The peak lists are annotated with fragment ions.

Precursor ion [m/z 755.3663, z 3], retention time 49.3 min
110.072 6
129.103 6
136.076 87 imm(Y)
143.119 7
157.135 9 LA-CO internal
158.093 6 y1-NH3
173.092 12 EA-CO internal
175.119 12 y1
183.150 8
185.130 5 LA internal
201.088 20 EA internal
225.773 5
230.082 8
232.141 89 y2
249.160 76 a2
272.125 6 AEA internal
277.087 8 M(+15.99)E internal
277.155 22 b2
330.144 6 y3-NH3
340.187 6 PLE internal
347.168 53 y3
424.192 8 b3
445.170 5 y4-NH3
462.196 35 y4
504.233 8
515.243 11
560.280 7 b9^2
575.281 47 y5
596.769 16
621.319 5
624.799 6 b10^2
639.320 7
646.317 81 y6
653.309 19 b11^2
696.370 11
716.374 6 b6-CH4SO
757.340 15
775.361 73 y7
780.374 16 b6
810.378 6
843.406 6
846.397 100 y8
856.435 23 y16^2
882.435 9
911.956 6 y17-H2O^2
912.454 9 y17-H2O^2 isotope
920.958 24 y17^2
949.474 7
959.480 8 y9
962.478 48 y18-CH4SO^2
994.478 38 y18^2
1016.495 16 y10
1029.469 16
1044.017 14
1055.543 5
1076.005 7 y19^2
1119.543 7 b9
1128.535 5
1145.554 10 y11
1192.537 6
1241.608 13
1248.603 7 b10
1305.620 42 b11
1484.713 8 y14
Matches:
* LYM(+15.99)EARPLEEGLAEAIDDGR - firm, 99%
Modifications: oxidation on M3
Bonds covered: 16 of 19

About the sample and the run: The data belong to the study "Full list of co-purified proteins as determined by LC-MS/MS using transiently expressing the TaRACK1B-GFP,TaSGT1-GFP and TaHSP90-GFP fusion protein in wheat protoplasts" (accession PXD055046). Organism(s): Triticum aestivum. Sample conditions: material: protoplasts; genotype: transient expression of TaSGT1-GFP; treatment: bait TaSGT1-GFP; time: 16 h after transfection; extract: immunoprecipitation eluate. The sample was digested using trypsin. Precursors were fragmented using HCD.